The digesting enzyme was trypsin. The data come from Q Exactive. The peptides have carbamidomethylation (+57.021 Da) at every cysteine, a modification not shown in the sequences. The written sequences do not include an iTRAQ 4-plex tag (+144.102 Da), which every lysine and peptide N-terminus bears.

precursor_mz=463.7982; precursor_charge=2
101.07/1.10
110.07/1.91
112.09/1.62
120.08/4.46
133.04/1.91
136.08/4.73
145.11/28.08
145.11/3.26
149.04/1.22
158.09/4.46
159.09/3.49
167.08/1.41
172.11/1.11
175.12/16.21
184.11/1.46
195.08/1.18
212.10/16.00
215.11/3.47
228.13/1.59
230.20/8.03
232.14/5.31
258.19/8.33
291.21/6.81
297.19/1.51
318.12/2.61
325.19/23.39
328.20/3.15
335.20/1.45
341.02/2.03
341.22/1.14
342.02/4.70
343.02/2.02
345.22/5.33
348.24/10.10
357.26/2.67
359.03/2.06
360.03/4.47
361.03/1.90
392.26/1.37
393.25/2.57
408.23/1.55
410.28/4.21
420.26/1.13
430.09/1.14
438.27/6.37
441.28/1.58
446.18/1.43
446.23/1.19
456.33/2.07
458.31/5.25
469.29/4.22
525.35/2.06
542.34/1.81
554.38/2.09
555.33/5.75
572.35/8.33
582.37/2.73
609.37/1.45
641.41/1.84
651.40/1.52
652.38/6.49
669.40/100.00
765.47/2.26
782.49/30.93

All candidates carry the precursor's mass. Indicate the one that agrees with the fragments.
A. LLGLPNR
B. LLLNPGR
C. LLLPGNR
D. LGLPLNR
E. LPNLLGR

The answer is LPNLLGR, option E.

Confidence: 0.99
Ions assigned: 112.09 imm R-NH3 | 145.11 tag ion | 158.09 y1-NH3+ | 175.12 y1+ | 184.11 int PN-CO | 212.10 int PN | 215.11 y2-NH3+ | 228.13 int NL | 230.20 a1+ | 232.14 y2+ | 258.19 b1+ | 325.19 int PNL | 328.20 y3-NH3+ | 335.20 y6++ | 341.22 int NLL | 345.22 y3+ | 438.27 int PNLL | 441.28 y4-NH3+ | 458.31 y4+ | 469.29 b3+ | 554.38 a4+ | 555.33 y5-NH3+ | 572.35 y5+ | 582.37 b4+ | 652.38 y6-NH3+ | 669.40 y6+